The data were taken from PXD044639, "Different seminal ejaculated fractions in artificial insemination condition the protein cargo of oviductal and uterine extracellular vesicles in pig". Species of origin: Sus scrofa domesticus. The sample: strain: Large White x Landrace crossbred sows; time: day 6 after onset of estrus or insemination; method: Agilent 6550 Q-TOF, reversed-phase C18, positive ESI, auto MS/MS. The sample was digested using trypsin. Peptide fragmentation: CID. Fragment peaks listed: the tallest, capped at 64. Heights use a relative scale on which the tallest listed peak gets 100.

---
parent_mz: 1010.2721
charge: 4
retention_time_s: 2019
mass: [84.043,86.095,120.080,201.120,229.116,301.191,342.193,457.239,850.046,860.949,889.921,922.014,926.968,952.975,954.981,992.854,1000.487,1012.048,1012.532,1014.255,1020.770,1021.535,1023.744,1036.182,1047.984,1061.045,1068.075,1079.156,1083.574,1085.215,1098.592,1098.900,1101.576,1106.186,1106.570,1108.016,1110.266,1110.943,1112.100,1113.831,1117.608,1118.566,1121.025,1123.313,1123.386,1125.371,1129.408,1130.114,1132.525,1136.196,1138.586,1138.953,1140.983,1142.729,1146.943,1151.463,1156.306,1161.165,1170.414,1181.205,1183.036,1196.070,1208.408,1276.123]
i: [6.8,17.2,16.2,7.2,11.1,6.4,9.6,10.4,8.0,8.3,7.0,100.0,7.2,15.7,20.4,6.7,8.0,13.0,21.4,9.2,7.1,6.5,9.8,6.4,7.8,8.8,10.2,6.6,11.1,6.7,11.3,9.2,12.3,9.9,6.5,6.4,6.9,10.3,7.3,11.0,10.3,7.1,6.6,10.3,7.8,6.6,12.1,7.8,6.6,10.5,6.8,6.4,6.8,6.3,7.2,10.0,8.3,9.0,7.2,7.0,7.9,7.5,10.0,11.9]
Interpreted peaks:
84.043	imm. E-H2O
86.095	imm. L/I
120.080	imm. F
201.120	a2
229.116	b2
342.193	b3
860.949	y14^2
954.981	y16^2
1000.487	b18-NH3^2
1068.075	y18^2
1117.608	y19^2
1118.566	y29^3
Candidate: DLLDDLKSELSGNFEQVILGMMTPTVLYDVQELRR
P(correct): 0.60
Next best: none found
Precursor neutral mass: 4037.059 Da